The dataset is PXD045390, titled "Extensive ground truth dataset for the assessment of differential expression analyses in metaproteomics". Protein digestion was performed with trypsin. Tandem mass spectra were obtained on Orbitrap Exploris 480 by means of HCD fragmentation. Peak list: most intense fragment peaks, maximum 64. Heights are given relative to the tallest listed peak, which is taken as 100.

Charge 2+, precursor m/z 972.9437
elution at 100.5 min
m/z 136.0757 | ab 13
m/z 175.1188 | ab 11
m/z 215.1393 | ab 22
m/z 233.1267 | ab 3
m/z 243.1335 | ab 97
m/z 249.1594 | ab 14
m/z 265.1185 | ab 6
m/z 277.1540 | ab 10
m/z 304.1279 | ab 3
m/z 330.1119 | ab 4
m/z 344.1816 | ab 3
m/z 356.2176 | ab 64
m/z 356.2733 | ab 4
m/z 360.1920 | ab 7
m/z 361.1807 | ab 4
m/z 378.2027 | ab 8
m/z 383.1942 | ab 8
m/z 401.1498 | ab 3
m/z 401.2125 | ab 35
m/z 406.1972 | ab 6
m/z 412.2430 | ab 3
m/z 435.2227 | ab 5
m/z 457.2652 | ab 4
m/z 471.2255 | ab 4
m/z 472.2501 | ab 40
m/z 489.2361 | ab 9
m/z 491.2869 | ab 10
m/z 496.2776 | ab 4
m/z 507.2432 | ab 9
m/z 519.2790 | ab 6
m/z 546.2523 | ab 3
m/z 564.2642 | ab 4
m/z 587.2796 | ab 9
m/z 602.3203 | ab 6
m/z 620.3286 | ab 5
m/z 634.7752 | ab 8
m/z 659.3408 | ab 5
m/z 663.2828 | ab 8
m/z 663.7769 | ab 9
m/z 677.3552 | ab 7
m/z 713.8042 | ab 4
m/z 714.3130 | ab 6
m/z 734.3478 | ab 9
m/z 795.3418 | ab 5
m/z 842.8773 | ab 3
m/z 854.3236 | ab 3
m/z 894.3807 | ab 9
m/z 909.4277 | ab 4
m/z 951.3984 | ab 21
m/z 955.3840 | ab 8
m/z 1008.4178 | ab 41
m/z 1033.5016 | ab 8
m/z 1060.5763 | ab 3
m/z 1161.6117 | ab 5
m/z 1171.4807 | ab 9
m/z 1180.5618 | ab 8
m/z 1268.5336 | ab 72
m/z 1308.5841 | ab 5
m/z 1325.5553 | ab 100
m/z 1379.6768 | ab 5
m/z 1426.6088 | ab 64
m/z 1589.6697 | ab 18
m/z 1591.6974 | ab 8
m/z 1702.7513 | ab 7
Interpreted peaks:
- y1, 175.1188
- y3, 401.2125
- y4, 472.2501
- y5, 587.2796
- y6, 734.3478
- y7, 894.3807
- y8, 951.3984
- y9, 1008.4178
- y10, 1171.4807
- y11, 1268.5336
- y11++, 634.7752
- y12, 1325.5553
- y12++, 663.2828
- y13, 1426.6088
- y13++, 713.8042
- y14, 1589.6697
- y14++, 795.3418
- y15, 1702.7513
- b2, 243.1335
- b3, 356.2176
- b4, 519.2790
- b5, 620.3286
- b6, 677.3552
- y15-H2O++, 842.8773
- b5-H2O, 602.3203
- b6-H2O, 659.3408
- b10-H2O, 1033.5016
- a2, 215.1393
- a4, 491.2869
- LY-CO internal, 249.1594
- YT internal, 265.1185
- LY internal, 277.1540
- LYT-H2O internal, 360.1920
- LYT internal, 378.2027
- ELY internal, 406.1972
- LYTG internal, 435.2227
- ELYT internal, 507.2432
- imm Y, 136.0757
ID: IELYTGPYGGC[+57.0215]FDAPER (99%)
Modifications: carbamidomethylation on C11 | Molecular formula: C87H125N21O28S | Mass error: +0.2 ppm | Backbone bonds with an ion: 14 of 16 | Precursor neutral mass: 1943.873 Da | Order not fixed by the main ion series: I1-E2, P15-E16